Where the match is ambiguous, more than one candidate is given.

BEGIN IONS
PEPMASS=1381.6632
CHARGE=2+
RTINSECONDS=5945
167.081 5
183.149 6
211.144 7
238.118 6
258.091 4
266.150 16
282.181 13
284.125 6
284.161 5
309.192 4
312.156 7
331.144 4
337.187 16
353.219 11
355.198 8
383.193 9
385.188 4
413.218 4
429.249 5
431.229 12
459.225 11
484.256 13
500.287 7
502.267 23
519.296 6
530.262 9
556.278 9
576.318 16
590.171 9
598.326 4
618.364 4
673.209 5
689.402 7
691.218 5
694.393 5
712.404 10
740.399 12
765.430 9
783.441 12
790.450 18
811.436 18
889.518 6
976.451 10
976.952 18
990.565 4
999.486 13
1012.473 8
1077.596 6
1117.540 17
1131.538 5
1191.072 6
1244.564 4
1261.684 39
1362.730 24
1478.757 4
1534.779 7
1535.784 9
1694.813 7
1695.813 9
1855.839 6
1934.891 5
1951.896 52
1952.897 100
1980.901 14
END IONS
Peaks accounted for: nothing assigned
Best hit: not identified
Neutral mass: 2761.312 Da

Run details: The sample under study is from Homo sapiens. Sample details: strain: HEK-293T; material: cells; genotype: transient overexpression of murine AIB1 exon 5 skipped isoform (AIB1∆5); time: 24 h after transfection; treatment: pull-down with anti-AIB1 antibody; extract: AIB1 immunoprecipitate. Protease for the digest: trypsin. The instrument was Orbitrap Fusion Lumos, and the fragmentation method was HCD.